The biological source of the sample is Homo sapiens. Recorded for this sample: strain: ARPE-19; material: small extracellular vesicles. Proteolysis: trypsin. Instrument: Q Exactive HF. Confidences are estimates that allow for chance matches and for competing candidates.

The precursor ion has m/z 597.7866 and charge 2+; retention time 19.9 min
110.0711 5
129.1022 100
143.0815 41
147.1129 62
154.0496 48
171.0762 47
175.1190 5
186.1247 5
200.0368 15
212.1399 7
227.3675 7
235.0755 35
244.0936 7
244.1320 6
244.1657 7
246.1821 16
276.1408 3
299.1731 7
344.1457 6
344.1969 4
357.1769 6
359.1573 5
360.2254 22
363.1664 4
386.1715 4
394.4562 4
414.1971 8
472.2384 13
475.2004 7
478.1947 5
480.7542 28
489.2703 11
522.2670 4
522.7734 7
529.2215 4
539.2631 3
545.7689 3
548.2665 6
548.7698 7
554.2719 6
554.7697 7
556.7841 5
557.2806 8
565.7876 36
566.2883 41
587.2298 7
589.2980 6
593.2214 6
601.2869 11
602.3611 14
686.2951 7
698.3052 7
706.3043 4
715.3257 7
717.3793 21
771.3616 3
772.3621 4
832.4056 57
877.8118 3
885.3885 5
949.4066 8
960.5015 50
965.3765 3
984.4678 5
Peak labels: 129.1022 -> y1-H2O; 147.1129 -> y1; 171.0762 -> b2-CH4SO; 235.0755 -> b2; 244.0936 -> internal EN; 244.1320 -> internal KD; 246.1821 -> y2; 299.1731 -> b3-CH4SO; 344.1457 -> internal DDL; 357.1769 -> internal LEN; 359.1573 -> internal KDD; 360.2254 -> y3; 363.1664 -> b3; 414.1971 -> b4-CH4SO; 472.2384 -> y4-NH3; 475.2004 -> b8²⁺; 478.1947 -> b4; 480.7542 -> y8²⁺; 489.2703 -> y4; 554.2719 -> y9²⁺; 554.7697 -> y9²⁺ M+1; 565.7876 -> precursor-CH4SO²⁺; 566.2883 -> precursor-CH4SO²⁺ M+1; 593.2214 -> b5; 706.3043 -> b6; 717.3793 -> y6; 832.4056 -> y7; 949.4066 -> b8; 960.5015 -> y8; 984.4678 -> b9-CH4SO
Best hit: SM(ox)KDDLENVK - secure, 99%
Molecular formula: C48H83N13O20S
Calculated monoisotopic mass: 1193.5598 Da
Precursor error: -1.0 ppm
Cleavages seen: 9 of 9
Protein: Integrin beta-1 (ITGB1, P05556)
Protein's organism: Homo sapiens